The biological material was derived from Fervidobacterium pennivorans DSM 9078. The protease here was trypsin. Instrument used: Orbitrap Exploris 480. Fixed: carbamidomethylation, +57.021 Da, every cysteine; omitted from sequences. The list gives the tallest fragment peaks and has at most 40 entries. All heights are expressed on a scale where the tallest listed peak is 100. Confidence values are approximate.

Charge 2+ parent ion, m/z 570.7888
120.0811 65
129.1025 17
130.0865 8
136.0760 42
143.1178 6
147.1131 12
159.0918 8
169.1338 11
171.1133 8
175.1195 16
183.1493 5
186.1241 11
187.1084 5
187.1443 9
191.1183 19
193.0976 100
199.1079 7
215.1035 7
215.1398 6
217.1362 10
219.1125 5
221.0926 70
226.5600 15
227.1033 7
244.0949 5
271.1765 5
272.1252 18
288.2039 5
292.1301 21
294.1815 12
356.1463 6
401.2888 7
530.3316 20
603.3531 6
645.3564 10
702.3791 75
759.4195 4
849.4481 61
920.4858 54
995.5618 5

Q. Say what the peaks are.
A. 120.0811 imm(F) | 136.0760 imm(Y) | 175.1195 y1 | 191.1183 int AF-28 | 193.0976 a2 | 219.1125 int AF | 221.0926 b2 | 271.1765 y2-17 | 288.2039 y2 | 292.1301 b3 | 401.2888 y3 | 530.3316 y4 | 645.3564 y5 | 702.3791 y6 | 849.4481 y7 | 920.4858 y8

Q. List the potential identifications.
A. GYAFGDEILR 99%

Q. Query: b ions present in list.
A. b2 and b3.

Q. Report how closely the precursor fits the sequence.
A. Theoretical m/z = 570.7878, thus error = +1.7 ppm.

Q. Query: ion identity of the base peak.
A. The ion a2 gives the peak at m/z 193.0976; it corresponds to the first 2 residues (GY), charge 1+, minus CO.